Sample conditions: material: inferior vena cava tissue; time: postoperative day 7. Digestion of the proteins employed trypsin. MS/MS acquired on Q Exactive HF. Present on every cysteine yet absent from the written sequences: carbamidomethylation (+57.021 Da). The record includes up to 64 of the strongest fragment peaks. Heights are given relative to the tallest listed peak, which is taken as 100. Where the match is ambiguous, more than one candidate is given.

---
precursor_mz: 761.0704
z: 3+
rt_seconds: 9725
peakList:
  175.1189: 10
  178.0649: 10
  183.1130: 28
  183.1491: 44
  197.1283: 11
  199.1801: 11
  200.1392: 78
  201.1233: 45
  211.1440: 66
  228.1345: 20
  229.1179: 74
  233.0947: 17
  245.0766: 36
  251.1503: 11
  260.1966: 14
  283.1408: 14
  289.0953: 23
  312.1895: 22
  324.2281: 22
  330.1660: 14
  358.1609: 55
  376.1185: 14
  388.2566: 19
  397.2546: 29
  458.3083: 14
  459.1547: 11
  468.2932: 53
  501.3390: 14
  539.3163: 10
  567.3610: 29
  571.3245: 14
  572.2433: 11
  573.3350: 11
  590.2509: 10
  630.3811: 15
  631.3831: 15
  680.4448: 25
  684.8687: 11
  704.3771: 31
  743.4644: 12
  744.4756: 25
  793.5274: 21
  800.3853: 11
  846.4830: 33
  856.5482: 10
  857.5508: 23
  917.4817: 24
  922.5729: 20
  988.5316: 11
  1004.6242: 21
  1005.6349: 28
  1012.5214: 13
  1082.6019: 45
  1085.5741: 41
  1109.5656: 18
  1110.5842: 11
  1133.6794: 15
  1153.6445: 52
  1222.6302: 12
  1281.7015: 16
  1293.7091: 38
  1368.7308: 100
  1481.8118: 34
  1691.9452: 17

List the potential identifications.
LDEMTPLISQACELLVAHLK, probability 99%

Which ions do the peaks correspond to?
internal PL-CO: 183.1491
a2: 201.1233
internal PL: 211.1440
b2: 229.1179
internal MT: 233.0947
internal DE: 245.0766
internal HL: 251.1503
y2: 260.1966
internal TPL: 312.1895
internal PLI: 324.2281
a3: 330.1660
b3: 358.1609
internal DEM: 376.1185
y3: 397.2546
y4: 468.2932
internal PLISQ: 539.3163
y5: 567.3610
b5-H2O: 572.2433
b5: 590.2509
y6: 680.4448
y12²⁺: 684.8687
y7: 793.5274
b7: 800.3853
y15²⁺: 846.4830
y8: 922.5729
y9: 1082.6019
y10: 1153.6445
y11: 1281.7015
y12: 1368.7308
y13: 1481.8118
y15: 1691.9452

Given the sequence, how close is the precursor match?
Expected m/z 761.0692; deviation +1.6 ppm.

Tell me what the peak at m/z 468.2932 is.
m/z 468.2932 is y4: the last 4 residues (AHLK), charge 1+.